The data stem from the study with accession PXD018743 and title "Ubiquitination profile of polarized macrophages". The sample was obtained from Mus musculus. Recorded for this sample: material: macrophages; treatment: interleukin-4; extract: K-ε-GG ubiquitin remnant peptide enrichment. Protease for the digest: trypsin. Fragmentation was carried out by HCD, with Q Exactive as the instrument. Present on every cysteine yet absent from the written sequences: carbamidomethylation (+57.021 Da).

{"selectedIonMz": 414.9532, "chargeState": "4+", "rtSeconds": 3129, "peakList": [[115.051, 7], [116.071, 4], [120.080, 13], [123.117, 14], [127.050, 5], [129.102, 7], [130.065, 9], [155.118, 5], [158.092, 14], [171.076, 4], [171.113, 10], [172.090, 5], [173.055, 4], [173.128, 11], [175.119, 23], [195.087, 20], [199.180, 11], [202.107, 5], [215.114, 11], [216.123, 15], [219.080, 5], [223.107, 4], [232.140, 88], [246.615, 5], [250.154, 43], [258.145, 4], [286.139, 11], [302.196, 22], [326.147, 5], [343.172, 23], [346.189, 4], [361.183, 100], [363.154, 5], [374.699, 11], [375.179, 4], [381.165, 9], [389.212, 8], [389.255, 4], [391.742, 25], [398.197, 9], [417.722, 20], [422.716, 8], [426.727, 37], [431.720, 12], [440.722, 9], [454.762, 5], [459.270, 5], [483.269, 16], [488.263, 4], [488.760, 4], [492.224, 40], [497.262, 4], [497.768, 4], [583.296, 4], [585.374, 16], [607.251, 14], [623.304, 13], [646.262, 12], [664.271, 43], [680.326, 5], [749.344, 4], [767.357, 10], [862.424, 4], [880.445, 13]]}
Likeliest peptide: HGWK[+114.0429]GSLLGDMEGR, confident
Mods: a diglycine remnant of ubiquitin on K4 | Calculated mass: 1655.7838 Da | Error: -0.1 ppm | Explained intensity: 60% | Bonds covered: 12 of 13 | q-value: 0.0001 | Protein: E3 ubiquitin-protein ligase RNF213 (Rnf213, E9Q555) | Residues: 924-937
Peak labels: 175.119 = y1 +R; 232.140 = y2 +G; 361.183 = y3 +E; 492.224 = y4 +M; 246.615 = y4(2+); 607.251 = y5 +D; 664.271 = y6 +G; 195.087 = b2 +HG; 381.165 = b3 +W; 623.304 = b4 +K[+114.0429]; 680.326 = b5 +G; 767.357 = b6 +S; 880.445 = b7 +L; 440.722 = b7(2+); 497.262 = b8(2+) +L; 583.296 = b10(2+) +GD; 158.092 = y1-NH3; 215.114 = y2-NH3; 343.172 = y3-H2O; 172.090 = y3-H2O(2+); 646.262 = y6-H2O; 363.154 = b3-H2O; 749.344 = b6-H2O; 375.179 = b6-H2O(2+); 862.424 = b7-H2O; 431.720 = b7-H2O(2+); 488.263 = b8-H2O(2+); 171.113 = internal-LG; 173.055 = internal-GD; 258.145 = internal-GSL; 286.139 = internal-LGD; 488.760 = b8-H2O(2+) isotope